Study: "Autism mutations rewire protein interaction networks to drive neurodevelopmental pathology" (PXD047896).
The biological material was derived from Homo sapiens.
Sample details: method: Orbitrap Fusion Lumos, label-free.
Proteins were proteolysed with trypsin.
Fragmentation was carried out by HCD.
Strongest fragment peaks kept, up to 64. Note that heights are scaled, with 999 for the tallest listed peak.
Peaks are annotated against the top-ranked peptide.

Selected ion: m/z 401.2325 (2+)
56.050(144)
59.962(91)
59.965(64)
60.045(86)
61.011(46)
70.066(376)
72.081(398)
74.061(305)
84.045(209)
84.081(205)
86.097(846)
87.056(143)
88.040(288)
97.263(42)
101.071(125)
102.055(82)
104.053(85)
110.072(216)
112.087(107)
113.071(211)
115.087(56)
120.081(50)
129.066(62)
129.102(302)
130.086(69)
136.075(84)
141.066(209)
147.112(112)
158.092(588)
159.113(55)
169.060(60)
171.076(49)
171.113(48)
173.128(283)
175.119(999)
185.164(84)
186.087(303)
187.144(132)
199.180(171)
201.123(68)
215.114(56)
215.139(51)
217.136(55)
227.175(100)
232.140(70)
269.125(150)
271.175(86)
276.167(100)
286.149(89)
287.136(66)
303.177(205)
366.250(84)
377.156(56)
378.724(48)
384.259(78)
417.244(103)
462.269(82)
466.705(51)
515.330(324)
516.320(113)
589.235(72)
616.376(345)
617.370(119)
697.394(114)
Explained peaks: immonium V (72.08), immonium T (74.06), immonium L/I (86.10), a1 (87.06), int. AG-CO (101.07), immonium R-NH3 (112.09), int. AG (129.07), a2 (158.09), b2-NH3 (169.06), int. VA (171.11), y1 (175.12), b2 (186.09), int. TL-CO (187.14), y2-NH3 (215.11), int. TL (215.14), y2 (232.14), b3-H2O (269.13), y3-NH3 (286.15), b3 (287.14), y3 (303.18), y5 (515.33), y6 (616.38)
First choice: NATLVAGR
Match probability: 0.98
Formula: C33H60N12O11 | Monoisotopic mass: 800.4505 Da | Mass error: -0.0 ppm | Intensity explained: 52% | Cleavages seen: 5 of 7 | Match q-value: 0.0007 | Neutral mass: 800.450 Da | Order taken from the database: N1-A2, L4-V5